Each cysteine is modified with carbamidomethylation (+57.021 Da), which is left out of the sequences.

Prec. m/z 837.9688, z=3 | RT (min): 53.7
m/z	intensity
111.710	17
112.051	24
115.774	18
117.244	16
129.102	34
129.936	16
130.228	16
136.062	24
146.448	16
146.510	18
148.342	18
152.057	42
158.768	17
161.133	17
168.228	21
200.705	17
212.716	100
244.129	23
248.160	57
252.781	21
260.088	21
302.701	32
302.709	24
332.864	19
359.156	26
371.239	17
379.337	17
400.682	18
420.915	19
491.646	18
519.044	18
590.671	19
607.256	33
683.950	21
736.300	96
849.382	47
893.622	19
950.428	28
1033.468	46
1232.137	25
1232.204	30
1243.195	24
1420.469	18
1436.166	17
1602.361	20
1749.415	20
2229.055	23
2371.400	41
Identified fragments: y2 = 248.16; y5 = 607.26; y6 = 736.30; y7 = 849.38; y8 = 950.43; b3 = 260.09; b4 = 359.16; b5 2+ = 244.13; y1-H2O = 129.10; y9-H3PO4 = 1033.47
Candidate peptides:
1. SDGVKES(+79.97)SES(+79.97)TNT(+79.97)TIEDEDTK, 0.15
2. SDGVKES(+79.97)S(+79.97)ES(+79.97)TNTTIEDEDTK, 0.15
3. SDGVKES(+79.97)S(+79.97)ESTNT(+79.97)TIEDEDTK, 0.15
4. SDGVKESS(+79.97)ES(+79.97)TNT(+79.97)TIEDEDTK, 0.10
Positional isomers that this scan does not fully resolve.
Measured neutral mass: 2510.885 Da

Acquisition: Organism(s): Homo sapiens. The sample: material: brain tissue, CA1 field of hippocampus; clinical group: Alzheimer's disease (Braak stage III-IV); extract: Fe(III)-IMAC phosphopeptide enrichment. Digestion: trypsin. Tandem mass spectra were obtained on Q Exactive HF by means of HCD fragmentation.